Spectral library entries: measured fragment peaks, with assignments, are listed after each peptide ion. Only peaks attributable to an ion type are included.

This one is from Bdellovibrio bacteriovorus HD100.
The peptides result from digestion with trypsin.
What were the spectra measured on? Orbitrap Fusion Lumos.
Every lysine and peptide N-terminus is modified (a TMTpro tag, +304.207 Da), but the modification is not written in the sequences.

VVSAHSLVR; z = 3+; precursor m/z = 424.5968
110.071,64% [immonium H] 175.119,19% [y1] 201.123,3% [int(SL)] 209.103,4% [int(AH)] 225.098,5% [int(HS)]
257.160,11% [y2-NH3] 274.187,7% [y2] 296.135,3% [int(SAH)] 297.179,18% [y5-H2O++] 305.214,9% [whole tag]
306.184,36% [y5++] 332.697,3% [y6-H2O++] 341.704,3% [y6++] 376.214,3% [y7-H2O++] 376.287,19% [a1]
387.271,15% [y3] 399.743,4% [b5++] 404.282,68% [b1] 418.593,13% [p-H2O+++] 434.252,6% [b6-H2O++]
434.752,6% [y8++] 443.258,8% [b6++] 474.303,100% [y4] 503.350,36% [b2] 562.387,4% [a3]
572.371,23% [b3-H2O] 590.382,46% [b3] 593.352,4% [y5-H2O] 594.337,3% [y5-NH3] 611.361,39% [y5]
633.426,10% [a4] 643.409,16% [b4-H2O] 661.419,36% [b4] 682.398,12% [y6] 751.419,6% [y7-H2O]
769.430,30% [y7] 850.489,5% [y8-H2O] 868.498,31% [y8]
Match probability: 99%

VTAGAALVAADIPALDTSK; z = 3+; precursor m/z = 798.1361
258.109,7% [int(AAD)] 282.180,9% [int(IPA)] 305.214,11% [whole tag] 357.176,8% [int(VAAD)] 397.207,8% [int(ADIP)]
404.282,6% [b1] 451.320,32% [y1] 518.305,11% [y7++] 538.351,23% [y2] 633.390,10% [b4]
639.399,25% [y3] 676.434,5% [a5] 704.424,21% [b5] 754.424,22% [y4] 775.461,100% [b6]
867.512,12% [y5] 888.545,54% [b7] 938.547,10% [y6] 987.614,14% [b8] 1017.597,8% [y7-H2O]
1035.599,63% [y7] 1244.714,11% [b11] 1245.713,12% [b11 iso1]
Match probability: 99%